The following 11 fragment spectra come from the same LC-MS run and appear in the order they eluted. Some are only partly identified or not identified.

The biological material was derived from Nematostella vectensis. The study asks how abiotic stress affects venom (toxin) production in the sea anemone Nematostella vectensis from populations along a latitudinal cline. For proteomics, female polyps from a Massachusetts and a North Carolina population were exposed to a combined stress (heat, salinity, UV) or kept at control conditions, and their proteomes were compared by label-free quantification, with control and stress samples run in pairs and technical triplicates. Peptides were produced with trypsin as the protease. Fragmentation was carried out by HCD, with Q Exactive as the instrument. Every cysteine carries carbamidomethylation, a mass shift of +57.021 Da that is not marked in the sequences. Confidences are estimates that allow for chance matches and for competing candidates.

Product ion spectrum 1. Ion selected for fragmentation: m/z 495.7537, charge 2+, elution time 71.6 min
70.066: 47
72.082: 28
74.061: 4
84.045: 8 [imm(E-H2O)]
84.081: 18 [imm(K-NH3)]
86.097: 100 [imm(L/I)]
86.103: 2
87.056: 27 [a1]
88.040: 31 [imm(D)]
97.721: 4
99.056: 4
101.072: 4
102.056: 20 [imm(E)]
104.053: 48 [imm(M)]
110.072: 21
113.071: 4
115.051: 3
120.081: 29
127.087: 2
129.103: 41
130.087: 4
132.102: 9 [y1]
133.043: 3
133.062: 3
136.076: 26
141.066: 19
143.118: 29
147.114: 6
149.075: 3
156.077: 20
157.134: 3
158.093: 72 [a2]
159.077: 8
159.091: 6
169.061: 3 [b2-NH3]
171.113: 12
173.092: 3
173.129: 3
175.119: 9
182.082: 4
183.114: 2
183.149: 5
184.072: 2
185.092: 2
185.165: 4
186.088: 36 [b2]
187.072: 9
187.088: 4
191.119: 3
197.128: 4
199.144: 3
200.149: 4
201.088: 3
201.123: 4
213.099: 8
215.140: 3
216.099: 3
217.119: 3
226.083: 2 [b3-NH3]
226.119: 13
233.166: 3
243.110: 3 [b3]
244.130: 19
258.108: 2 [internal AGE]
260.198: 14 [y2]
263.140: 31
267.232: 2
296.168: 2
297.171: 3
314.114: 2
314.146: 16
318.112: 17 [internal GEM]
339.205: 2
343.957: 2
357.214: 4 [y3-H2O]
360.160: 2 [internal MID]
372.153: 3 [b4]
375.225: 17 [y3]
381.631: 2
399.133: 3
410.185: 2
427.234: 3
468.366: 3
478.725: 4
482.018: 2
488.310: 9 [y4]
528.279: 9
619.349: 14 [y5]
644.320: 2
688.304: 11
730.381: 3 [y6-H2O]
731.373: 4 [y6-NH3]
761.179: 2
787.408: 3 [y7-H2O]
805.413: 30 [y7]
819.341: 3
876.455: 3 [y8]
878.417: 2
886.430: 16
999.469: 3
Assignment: NAGEMIDKL
Confidence: secure, 99%

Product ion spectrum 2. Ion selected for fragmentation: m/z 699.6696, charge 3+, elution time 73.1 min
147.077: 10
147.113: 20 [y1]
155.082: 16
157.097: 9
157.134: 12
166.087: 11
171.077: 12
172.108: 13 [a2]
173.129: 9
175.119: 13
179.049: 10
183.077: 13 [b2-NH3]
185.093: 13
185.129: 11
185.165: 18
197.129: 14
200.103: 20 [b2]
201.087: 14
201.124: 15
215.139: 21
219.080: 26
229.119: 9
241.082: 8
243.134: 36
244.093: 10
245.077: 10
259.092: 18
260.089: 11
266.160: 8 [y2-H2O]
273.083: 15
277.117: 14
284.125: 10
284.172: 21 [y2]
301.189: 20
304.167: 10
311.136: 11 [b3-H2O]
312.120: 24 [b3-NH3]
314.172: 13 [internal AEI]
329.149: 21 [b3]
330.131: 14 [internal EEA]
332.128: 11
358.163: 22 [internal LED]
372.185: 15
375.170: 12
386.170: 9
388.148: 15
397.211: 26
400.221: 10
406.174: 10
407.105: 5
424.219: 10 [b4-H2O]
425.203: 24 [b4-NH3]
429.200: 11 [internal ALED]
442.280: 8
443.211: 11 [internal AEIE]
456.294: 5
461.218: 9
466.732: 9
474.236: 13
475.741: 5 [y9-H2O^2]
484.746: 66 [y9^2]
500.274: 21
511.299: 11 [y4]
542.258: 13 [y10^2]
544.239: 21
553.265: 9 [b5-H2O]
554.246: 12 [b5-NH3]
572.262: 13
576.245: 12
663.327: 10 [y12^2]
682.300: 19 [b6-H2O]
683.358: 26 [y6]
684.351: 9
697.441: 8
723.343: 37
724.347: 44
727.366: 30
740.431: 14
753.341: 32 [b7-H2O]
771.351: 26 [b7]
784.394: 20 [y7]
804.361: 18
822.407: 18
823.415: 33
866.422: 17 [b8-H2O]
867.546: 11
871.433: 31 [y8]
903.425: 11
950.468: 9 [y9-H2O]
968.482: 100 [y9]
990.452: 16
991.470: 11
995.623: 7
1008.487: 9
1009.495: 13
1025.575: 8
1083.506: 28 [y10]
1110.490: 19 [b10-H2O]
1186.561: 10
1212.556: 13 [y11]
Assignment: QAEIEEALEDPSTGDQVHK isolated at M+1
Confidence: secure, 99%

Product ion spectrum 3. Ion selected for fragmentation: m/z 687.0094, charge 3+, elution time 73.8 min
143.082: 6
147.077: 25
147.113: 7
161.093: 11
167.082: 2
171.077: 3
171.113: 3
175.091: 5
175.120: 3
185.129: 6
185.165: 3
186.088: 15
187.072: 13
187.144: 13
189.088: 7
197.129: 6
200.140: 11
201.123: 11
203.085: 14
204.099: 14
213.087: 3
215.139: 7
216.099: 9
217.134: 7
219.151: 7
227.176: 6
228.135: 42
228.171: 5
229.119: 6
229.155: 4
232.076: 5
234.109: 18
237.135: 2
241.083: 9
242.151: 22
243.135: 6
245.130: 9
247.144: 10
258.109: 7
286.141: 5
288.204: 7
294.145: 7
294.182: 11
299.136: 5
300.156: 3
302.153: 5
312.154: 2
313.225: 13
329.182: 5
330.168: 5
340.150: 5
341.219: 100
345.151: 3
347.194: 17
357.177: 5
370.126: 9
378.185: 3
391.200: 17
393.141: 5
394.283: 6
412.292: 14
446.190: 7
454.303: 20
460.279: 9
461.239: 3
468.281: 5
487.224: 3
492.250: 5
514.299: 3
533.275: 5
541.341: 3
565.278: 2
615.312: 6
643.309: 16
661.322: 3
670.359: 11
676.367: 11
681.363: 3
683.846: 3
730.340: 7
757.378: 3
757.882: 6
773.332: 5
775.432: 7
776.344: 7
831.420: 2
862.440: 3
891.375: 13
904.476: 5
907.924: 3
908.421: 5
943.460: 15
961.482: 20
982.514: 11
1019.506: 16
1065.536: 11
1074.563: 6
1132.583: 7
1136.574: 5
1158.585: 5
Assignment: unknown

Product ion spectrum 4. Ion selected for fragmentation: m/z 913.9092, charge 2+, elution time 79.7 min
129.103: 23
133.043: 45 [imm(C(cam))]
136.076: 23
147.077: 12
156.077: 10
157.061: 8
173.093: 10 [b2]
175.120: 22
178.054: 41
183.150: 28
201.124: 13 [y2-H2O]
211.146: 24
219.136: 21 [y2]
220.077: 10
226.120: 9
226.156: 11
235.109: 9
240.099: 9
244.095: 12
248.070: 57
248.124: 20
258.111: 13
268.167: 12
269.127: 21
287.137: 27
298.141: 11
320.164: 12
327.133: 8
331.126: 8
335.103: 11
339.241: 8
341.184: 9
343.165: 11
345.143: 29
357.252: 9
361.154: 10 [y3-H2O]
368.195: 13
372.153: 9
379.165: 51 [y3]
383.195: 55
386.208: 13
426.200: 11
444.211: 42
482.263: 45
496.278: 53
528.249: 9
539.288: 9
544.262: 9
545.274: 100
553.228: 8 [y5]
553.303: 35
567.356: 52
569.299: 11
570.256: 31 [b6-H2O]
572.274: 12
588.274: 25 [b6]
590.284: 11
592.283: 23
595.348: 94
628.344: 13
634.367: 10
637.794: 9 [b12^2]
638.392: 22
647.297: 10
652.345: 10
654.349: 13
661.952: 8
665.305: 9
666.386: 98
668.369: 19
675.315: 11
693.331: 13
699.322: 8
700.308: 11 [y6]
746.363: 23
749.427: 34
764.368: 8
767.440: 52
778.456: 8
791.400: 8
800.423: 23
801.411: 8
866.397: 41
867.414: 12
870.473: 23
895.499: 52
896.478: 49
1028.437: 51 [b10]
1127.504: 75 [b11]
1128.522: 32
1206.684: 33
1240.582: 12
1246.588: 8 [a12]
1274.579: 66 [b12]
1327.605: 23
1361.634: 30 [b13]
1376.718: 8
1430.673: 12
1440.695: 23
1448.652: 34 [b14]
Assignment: ATSGDRPNNDVFSSCSL
Confidence: secure, 99%

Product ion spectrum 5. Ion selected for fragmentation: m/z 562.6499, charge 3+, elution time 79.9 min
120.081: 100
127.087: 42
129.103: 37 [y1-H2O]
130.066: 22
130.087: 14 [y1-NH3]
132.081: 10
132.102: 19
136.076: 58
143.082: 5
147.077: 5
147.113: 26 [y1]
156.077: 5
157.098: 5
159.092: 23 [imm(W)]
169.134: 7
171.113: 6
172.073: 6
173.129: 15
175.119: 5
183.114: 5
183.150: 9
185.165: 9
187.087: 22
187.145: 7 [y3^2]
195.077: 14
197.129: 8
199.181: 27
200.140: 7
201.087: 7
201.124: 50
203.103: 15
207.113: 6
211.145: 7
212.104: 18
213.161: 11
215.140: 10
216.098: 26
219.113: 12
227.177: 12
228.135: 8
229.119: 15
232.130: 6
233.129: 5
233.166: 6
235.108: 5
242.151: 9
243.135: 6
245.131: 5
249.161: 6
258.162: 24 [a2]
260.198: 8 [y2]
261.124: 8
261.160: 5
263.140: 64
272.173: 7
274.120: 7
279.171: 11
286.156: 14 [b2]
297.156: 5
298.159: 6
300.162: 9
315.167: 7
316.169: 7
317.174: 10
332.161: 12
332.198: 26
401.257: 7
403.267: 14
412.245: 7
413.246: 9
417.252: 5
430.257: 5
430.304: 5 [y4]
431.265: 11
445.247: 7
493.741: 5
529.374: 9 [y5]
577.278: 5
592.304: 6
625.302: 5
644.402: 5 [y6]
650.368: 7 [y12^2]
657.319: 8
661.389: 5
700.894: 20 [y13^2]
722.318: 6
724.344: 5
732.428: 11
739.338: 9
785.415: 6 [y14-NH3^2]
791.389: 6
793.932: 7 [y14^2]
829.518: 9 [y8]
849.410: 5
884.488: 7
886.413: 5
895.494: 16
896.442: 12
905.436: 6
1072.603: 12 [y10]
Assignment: VWTNINEGKDVGLIK
Confidence: secure, 99%

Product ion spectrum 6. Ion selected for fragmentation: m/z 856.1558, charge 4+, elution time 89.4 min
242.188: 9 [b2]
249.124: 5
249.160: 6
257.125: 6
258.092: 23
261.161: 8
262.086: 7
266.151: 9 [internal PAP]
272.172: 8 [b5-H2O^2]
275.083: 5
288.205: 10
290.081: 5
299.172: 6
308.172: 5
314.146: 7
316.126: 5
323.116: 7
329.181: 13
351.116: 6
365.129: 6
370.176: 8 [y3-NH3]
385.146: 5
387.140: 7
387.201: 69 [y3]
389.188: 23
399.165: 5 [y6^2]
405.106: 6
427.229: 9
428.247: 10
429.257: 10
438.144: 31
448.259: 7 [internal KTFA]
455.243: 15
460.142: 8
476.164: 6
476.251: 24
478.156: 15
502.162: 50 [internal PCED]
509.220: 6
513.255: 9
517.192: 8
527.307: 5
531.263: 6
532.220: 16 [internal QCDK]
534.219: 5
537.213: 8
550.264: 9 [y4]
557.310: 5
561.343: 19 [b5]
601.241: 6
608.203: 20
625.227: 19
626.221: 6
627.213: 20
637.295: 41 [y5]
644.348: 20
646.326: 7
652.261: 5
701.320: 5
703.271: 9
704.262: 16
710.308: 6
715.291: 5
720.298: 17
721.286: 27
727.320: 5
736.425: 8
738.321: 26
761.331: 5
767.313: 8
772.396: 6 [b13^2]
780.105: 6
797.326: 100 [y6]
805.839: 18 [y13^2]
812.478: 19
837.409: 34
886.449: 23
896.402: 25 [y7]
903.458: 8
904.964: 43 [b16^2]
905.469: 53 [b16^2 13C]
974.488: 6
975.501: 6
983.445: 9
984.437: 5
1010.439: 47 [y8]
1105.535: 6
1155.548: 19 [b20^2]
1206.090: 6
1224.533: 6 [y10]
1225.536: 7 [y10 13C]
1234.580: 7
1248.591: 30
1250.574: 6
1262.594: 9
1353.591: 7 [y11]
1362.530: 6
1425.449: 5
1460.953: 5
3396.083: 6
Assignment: IKTFAPWQCDKPAPPAPCEDVNVCSYPDR isolated at M+3
Confidence: probable, 90%

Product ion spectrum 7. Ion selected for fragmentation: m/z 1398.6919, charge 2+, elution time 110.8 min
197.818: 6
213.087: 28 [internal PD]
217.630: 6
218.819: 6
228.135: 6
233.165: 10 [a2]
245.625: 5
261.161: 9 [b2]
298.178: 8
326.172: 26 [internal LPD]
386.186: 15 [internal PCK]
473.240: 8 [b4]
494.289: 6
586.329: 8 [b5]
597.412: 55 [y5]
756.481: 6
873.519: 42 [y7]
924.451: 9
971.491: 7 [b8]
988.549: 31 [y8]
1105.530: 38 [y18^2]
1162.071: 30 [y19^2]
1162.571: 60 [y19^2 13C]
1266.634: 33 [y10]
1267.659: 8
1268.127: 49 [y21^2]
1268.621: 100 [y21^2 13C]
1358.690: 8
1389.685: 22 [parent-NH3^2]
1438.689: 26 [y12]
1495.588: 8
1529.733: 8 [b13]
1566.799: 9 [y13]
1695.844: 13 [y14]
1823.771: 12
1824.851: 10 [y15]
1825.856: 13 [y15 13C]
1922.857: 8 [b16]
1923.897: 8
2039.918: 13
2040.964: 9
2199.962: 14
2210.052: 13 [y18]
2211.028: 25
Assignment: FLPDLPCKEEKGDYDDFEPVLLR isolated at M+1
Confidence: secure, 99%

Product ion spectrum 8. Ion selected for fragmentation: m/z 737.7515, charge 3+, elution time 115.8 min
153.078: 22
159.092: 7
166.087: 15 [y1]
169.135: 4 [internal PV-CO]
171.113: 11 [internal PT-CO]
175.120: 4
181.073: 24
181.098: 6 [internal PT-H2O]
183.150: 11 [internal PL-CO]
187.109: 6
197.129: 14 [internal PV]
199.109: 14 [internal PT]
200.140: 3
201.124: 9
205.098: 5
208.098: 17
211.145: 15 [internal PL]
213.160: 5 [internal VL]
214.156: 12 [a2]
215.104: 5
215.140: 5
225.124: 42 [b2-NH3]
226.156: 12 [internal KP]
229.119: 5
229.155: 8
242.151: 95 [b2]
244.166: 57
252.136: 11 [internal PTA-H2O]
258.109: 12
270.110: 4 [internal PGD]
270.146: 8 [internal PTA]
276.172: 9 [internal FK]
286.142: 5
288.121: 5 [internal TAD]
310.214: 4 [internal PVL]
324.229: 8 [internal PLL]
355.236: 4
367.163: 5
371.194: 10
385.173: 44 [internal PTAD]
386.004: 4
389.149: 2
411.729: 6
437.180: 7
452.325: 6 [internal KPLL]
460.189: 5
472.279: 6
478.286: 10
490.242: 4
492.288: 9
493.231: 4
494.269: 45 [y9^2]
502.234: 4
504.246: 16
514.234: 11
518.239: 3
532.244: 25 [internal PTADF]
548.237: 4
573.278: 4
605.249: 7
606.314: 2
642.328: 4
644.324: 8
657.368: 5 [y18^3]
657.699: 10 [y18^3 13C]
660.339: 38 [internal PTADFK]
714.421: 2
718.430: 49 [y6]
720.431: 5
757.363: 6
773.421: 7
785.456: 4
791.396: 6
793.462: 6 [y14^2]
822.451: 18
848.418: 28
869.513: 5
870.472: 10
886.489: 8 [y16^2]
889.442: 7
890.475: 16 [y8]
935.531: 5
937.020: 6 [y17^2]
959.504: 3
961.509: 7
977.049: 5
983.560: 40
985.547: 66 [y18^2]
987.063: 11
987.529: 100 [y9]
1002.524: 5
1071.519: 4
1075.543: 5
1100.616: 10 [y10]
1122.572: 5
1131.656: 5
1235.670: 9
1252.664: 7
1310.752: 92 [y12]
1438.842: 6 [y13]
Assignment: IQPTADFKPLLPGDSRPVLF
Confidence: secure, 99%

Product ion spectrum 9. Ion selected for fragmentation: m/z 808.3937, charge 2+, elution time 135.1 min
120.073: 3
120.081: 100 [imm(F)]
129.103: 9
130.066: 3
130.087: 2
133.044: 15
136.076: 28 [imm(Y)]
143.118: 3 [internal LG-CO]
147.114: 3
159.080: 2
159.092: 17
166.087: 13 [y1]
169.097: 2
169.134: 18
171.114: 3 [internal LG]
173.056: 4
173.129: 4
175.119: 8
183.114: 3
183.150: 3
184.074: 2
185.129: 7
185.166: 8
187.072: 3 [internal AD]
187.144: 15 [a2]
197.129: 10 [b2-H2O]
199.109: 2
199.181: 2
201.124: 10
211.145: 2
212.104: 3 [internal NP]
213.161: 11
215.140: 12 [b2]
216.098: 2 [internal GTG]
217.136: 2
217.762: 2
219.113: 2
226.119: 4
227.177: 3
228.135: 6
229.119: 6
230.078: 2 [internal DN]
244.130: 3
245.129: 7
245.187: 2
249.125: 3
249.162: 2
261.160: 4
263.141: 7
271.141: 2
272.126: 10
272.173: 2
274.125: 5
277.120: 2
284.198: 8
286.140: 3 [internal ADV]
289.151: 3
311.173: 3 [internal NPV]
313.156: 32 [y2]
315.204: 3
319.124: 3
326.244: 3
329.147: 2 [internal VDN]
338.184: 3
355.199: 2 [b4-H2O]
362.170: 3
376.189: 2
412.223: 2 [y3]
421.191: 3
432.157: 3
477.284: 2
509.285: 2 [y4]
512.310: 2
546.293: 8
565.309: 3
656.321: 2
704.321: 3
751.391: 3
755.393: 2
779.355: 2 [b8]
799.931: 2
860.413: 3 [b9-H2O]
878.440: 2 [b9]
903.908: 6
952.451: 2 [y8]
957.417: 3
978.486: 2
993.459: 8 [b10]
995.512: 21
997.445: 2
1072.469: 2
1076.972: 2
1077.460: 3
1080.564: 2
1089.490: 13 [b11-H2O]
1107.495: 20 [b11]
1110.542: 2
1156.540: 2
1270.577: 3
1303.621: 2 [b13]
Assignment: TLGTGYADVDNPVFF
Confidence: secure, 99%

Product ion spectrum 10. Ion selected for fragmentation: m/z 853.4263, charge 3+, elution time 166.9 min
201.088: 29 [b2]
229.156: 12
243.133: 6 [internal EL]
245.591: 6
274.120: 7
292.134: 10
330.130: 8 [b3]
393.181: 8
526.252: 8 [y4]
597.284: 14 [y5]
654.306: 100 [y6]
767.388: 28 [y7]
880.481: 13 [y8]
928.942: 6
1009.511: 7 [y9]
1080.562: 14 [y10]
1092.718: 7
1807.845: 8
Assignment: AEEYTDVNELQALAELLGAYGMR isolated at M+2
Confidence: probable, 90%

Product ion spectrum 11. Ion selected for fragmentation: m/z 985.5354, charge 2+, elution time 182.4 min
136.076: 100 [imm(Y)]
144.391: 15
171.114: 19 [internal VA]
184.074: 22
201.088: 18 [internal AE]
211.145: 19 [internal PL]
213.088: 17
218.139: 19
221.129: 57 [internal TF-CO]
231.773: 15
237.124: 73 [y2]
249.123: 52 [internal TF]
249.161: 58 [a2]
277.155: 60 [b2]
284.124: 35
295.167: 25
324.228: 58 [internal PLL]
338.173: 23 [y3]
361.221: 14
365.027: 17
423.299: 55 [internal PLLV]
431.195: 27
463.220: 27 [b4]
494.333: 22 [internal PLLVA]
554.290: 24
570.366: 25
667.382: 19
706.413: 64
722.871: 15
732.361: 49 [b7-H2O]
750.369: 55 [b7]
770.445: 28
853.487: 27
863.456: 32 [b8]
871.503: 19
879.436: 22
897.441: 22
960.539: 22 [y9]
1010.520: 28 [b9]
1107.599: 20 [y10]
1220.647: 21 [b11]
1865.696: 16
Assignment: IYGESSLIFPLLVAETFA
Confidence: probable, 90%